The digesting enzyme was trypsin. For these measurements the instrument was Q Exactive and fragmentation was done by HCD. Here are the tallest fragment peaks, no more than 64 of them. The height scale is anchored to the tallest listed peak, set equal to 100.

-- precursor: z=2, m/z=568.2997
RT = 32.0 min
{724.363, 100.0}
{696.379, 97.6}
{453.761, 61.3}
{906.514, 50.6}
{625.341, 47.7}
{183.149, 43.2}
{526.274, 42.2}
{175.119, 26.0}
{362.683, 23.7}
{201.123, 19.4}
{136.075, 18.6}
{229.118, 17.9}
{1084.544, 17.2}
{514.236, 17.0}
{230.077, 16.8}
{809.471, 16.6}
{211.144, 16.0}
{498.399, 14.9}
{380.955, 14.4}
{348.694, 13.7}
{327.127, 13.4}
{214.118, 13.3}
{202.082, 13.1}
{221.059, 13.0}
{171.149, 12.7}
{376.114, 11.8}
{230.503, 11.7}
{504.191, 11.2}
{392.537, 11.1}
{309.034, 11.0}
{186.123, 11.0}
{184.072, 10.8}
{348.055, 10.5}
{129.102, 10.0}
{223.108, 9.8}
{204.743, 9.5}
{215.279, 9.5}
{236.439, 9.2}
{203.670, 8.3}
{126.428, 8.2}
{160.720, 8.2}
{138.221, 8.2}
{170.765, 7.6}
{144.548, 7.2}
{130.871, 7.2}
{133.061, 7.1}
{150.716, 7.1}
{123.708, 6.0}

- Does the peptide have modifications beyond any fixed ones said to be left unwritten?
  No, none to report.

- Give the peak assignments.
  y1 at 175.119 | y4 at 526.274 | y5 at 625.341 | y6 at 696.379 | y6++ at 348.694 | y8 at 906.514 | y8++ at 453.761 | b2 at 230.077 | b3 at 327.127 | a2 at 202.082 | int(PL-CO) at 183.149 | int(PL) at 211.144

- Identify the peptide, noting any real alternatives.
  NDPLAVVHDR
Confidence: 0.99

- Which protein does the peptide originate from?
  NADH-quinone oxidoreductase subunit E (THSYN_24455, A0A2K8UDX1), residues 5 to 14.

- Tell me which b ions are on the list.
  b2 and b3.